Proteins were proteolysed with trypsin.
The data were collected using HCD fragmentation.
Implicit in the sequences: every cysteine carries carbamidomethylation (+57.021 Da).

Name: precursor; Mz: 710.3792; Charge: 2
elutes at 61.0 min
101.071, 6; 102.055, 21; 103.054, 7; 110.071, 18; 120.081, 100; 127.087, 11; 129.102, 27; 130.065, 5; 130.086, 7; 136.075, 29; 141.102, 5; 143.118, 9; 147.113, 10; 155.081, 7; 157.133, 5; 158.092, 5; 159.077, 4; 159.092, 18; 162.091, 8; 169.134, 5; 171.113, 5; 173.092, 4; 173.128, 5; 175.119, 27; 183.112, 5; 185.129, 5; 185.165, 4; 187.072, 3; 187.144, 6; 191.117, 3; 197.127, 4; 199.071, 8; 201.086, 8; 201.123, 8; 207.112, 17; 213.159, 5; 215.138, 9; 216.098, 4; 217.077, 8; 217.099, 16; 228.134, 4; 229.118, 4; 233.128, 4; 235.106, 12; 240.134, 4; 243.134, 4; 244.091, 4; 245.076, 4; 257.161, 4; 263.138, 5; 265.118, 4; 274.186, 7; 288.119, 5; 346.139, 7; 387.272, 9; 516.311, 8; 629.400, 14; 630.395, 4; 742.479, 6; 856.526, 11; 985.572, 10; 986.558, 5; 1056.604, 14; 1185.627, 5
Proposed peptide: FSEAENLLEIVR [0.99]
Modifications: none | Molecular formula: C63H102N16O21 | Calculated monoisotopic mass: 1418.7405 Da | Error: +2.3 ppm | Explained intensity: 56% | Observed mass: 1418.744 Da
Ions assigned:
ion	m/z
imm E	102.055
imm F	120.081
y1-NH3	158.092
internal-EA-CO	173.092
y1	175.119
internal-IV-CO	185.165
internal-EA	201.086
a2	207.112
internal-IV	213.159
internal-LE-CO	215.138
internal-EN-CO	216.098
b2-H2O	217.099
internal-NL	228.134
b2	235.106
internal-LE	243.134
internal-EN	244.091
y2-NH3	257.161
y2	274.186
internal-SEA	288.119
b3-H2O	346.139
y3	387.272
y4	516.311
y5	629.400
y6	742.479
y7	856.526
y8	985.572
y9	1056.604
y10	1185.627